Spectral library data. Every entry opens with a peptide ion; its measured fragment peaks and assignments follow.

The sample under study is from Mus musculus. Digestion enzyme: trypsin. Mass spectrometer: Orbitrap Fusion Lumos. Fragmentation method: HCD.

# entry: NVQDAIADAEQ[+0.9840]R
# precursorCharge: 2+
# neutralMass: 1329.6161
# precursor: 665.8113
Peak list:
m/z:120.080 intensity:7, m/z:133.042 intensity:6
m/z:141.101 intensity:6, m/z:166.085 intensity:9
m/z:169.096 intensity:8, m/z:175.118 intensity:9 ann:y1
m/z:186.123 intensity:89 ann:a2, m/z:214.117 intensity:30 ann:b2
m/z:215.138 intensity:5, m/z:228.133 intensity:8 ann:internal-VQ
m/z:244.091 intensity:11 ann:internal-QD, m/z:276.046 intensity:7
m/z:284.069 intensity:16, m/z:304.041 intensity:15
m/z:304.160 intensity:17 ann:y2, m/z:315.128 intensity:14 ann:internal-QDA
m/z:326.115 intensity:6, m/z:342.175 intensity:12 ann:b3
m/z:353.144 intensity:8, m/z:375.077 intensity:15
m/z:383.190 intensity:8, m/z:457.202 intensity:9 ann:b4
m/z:504.239 intensity:47 ann:y4, m/z:511.213 intensity:7 ann:b5-NH3
m/z:528.239 intensity:7 ann:b5, m/z:550.252 intensity:25 ann:y10-H2O++
m/z:619.265 intensity:36 ann:y5, m/z:690.302 intensity:100 ann:y6
m/z:745.368 intensity:13, m/z:746.371 intensity:17
m/z:803.385 intensity:57 ann:y7, m/z:874.421 intensity:55 ann:y8
m/z:884.340 intensity:8, m/z:933.302 intensity:5
m/z:989.447 intensity:94 ann:y9, m/z:1004.335 intensity:7
m/z:1099.495 intensity:11 ann:y10-H2O, m/z:1100.481 intensity:30 ann:y10-NH3
m/z:1117.505 intensity:90 ann:y10, m/z:1226.557 intensity:12
How sure: 0.99

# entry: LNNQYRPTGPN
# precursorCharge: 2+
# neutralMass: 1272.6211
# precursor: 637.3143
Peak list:
m/z:129.101 intensity:27, m/z:136.075 intensity:22 ann:imm(Y)
m/z:155.080 intensity:10 ann:internal-GP, m/z:181.610 intensity:17
m/z:183.112 intensity:18, m/z:211.106 intensity:16 ann:b2-NH3
m/z:228.133 intensity:44 ann:b2, m/z:230.112 intensity:43 ann:y2
m/z:249.158 intensity:37, m/z:277.153 intensity:12
m/z:287.133 intensity:30 ann:y3, m/z:325.149 intensity:13 ann:b3-NH3
m/z:342.176 intensity:13 ann:b3, m/z:354.175 intensity:21
m/z:485.233 intensity:30 ann:y5, m/z:551.267 intensity:10
m/z:574.258 intensity:10, m/z:583.266 intensity:18
m/z:624.309 intensity:12 ann:y6-NH3, m/z:641.333 intensity:39 ann:y6
m/z:742.381 intensity:13, m/z:787.369 intensity:13 ann:y7-NH3
m/z:789.395 intensity:32 ann:b6, m/z:804.394 intensity:100 ann:y7
m/z:821.401 intensity:11, m/z:834.403 intensity:10
m/z:841.383 intensity:31, m/z:871.421 intensity:16
m/z:889.431 intensity:15, m/z:898.404 intensity:14
m/z:915.427 intensity:13 ann:y8-NH3, m/z:932.452 intensity:41 ann:y8
m/z:985.467 intensity:11, m/z:987.491 intensity:20 ann:b8
m/z:1027.484 intensity:13 ann:b9-NH3, m/z:1029.467 intensity:29 ann:y9-NH3
m/z:1044.517 intensity:23 ann:b9, m/z:1046.494 intensity:76 ann:y9
m/z:1160.537 intensity:21 ann:y10, m/z:1171.509 intensity:36
How sure: 0.99